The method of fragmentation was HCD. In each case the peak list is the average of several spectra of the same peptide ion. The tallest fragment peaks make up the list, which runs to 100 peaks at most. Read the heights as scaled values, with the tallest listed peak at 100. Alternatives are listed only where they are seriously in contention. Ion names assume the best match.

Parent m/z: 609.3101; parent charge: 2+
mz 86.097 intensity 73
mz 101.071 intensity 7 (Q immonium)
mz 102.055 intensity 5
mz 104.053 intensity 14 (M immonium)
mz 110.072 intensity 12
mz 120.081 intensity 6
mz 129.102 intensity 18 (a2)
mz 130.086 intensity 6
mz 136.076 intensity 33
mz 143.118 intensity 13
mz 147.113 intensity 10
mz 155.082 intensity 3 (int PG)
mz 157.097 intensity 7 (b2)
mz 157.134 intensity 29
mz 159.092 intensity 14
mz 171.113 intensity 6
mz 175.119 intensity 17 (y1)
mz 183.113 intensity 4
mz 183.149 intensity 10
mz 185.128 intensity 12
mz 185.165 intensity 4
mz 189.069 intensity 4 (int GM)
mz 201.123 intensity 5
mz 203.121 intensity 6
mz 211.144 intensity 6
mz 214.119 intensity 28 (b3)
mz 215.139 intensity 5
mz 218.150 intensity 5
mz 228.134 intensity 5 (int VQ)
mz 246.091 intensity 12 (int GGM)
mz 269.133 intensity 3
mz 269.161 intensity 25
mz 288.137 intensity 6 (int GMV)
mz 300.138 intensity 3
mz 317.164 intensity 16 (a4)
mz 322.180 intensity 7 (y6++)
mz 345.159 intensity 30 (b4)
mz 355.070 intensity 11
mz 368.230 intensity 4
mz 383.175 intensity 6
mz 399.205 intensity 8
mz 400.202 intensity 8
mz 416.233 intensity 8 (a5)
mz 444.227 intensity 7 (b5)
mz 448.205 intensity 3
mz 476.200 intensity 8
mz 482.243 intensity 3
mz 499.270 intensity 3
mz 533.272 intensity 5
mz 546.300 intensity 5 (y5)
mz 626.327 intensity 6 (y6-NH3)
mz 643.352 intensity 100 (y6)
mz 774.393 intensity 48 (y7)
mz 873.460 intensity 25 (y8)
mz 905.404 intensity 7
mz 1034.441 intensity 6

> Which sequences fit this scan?
VGGMVMPGSVQR [0.99]